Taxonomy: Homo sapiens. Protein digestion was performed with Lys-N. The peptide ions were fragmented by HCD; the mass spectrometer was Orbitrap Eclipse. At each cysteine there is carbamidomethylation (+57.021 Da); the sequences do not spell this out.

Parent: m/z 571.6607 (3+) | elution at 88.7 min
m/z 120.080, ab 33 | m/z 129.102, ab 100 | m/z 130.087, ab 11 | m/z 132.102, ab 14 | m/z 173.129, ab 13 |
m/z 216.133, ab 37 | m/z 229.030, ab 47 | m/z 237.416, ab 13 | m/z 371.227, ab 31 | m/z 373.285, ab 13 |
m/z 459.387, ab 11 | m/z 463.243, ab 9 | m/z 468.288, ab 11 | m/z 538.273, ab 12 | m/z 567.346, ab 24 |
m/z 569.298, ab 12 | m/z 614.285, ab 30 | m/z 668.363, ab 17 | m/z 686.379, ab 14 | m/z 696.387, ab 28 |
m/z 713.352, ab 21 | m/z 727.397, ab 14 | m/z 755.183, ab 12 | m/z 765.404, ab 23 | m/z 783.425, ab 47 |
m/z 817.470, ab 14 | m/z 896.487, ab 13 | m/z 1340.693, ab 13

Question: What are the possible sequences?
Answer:
1. KEIPVESIEEVSKII, high

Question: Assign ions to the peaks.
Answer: 132.102 y1 | 373.285 y3 | 817.470 y7 | 371.227 b3 | 468.288 b4 | 567.346 b5 | 696.387 b6 | 783.425 b7 | 1340.693 b12 | 765.404 b7-H2O | 569.298 b10-NH3++

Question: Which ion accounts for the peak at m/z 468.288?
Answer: The ion observed at m/z 468.288 is b4. It represents the first 4 residues (KEIP), charge 1+.

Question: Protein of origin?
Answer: Protein O-GlcNAcase (OGA, O60502), residues 257 to 271.

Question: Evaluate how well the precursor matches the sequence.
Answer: A theoretical m/z of 571.6609 puts the error at -0.3 ppm.